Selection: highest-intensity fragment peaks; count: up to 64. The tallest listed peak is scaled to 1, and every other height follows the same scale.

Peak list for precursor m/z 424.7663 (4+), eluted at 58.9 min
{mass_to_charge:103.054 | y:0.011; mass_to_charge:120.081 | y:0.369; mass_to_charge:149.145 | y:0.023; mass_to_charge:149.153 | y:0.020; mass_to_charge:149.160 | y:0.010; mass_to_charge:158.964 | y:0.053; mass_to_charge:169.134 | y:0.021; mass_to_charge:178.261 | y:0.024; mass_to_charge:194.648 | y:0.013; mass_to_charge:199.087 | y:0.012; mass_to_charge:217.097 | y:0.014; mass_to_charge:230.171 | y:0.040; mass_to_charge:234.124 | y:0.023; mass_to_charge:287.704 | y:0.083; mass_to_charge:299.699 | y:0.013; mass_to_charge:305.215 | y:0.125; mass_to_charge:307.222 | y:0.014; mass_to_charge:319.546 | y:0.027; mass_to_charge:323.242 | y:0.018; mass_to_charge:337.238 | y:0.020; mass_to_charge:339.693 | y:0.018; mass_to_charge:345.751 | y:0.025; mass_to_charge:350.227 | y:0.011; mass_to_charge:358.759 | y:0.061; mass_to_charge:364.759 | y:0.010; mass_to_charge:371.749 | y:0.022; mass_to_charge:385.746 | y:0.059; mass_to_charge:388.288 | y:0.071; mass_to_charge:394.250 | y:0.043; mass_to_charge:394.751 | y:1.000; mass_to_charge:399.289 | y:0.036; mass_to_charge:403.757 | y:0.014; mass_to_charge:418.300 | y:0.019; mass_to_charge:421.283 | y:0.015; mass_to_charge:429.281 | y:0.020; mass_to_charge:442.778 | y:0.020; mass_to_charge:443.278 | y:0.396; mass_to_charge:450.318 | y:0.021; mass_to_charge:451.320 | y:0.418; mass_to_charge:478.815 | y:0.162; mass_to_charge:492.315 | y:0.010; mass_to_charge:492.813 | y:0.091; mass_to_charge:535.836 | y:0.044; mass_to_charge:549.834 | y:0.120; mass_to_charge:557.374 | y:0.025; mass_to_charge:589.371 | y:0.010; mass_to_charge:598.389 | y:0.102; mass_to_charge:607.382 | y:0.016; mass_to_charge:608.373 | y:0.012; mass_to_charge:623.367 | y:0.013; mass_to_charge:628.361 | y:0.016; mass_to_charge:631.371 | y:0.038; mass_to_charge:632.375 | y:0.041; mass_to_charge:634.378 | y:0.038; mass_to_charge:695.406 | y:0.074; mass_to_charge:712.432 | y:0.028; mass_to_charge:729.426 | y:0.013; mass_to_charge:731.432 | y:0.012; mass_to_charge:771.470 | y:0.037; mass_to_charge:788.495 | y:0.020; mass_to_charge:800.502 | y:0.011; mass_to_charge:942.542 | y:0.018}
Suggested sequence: [TMTpro]-LRVDPVNFK[TMTpro], probability 99%
Modifications: a TMTpro tag on the N-terminus and a TMTpro tag on K9 | Elemental formula: C66[13C]14H132N16[15N]4O19 | Precursor error: +1.9 ppm | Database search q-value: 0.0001 | Observed mass: 1695.036 Da | Order taken from the database: none
Assigned peaks: 120.081 imm(F); 287.704 b(2) 2+; 299.699 y(2) 2+; 305.215 intact tag; 337.238 b(3) 2+; 385.746 b(4)-H2O 2+; 394.751 b(4) 2+; 418.300 b(1); 443.278 b(5) 2+; 451.320 y(1); 492.813 b(6) 2+; 549.834 b(7) 2+; 557.374 b(2)-NH3; 598.389 y(2); 623.367 b(8) 2+; 631.371 y(8)-NH3 2+; 695.406 y(3)-NH3; 712.432 y(3); 771.470 b(4)-NH3; 788.495 b(4)

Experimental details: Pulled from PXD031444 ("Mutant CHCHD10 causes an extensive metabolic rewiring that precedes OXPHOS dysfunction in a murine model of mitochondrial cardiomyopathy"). The sample was obtained from Mus musculus. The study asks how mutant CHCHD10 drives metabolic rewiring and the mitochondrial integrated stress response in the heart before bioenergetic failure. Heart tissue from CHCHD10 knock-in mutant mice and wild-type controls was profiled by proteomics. Sample conditions: material: heart. Digestion protease: trypsin. Fragmentation: HCD; instrument: Orbitrap Fusion Lumos.